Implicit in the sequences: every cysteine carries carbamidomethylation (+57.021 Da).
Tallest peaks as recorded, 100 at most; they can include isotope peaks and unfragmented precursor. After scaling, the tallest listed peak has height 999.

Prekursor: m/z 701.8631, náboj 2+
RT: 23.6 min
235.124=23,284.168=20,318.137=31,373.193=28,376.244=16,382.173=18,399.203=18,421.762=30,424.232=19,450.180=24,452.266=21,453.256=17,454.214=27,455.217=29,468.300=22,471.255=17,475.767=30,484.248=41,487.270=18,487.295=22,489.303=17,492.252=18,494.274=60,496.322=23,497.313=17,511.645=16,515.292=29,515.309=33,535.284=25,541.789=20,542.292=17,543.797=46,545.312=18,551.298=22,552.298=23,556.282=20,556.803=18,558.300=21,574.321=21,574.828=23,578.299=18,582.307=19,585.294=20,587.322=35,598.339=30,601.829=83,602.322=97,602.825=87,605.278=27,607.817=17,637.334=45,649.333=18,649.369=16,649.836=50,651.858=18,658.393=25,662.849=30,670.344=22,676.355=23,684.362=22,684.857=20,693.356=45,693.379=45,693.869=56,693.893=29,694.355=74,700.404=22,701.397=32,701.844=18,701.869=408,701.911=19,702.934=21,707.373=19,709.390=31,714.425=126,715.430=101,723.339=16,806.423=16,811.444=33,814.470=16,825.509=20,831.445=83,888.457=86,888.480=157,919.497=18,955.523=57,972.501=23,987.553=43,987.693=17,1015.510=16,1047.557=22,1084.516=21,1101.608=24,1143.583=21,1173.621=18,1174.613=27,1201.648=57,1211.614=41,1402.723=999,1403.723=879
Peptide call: TVTNVGPHISSYK
Estimated probability: 0.90
PTMs: none; Matched intensity: 10%; Cleavages seen: 7 of 12; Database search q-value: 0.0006; Stretches of unproven order: T1-V2, P7-H8, S10-K13
What each peak is: 888.457 is y8 | 831.445 is y7 | 601.829 is y11^2 | 494.274 is y9^2 | 693.356 is precursor-NH3^2 | 987.553 is y9 | 484.248 is y4 | 515.292 is b5 | 487.295 is a5 | 551.298 is y10^2 | 284.168 is b3-H2O | 919.497 is b9 | 806.423 is b8

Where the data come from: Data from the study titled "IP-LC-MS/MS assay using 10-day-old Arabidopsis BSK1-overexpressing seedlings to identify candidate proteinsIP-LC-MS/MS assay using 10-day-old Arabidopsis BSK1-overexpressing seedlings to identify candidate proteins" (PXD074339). Organism(s): Arabidopsis thaliana. Sample details: material: seedlings; time: 10 days; extract: anti-GFP immunoprecipitation. Proteins were digested with trypsin. Acquisition: CID on timsTOF Pro.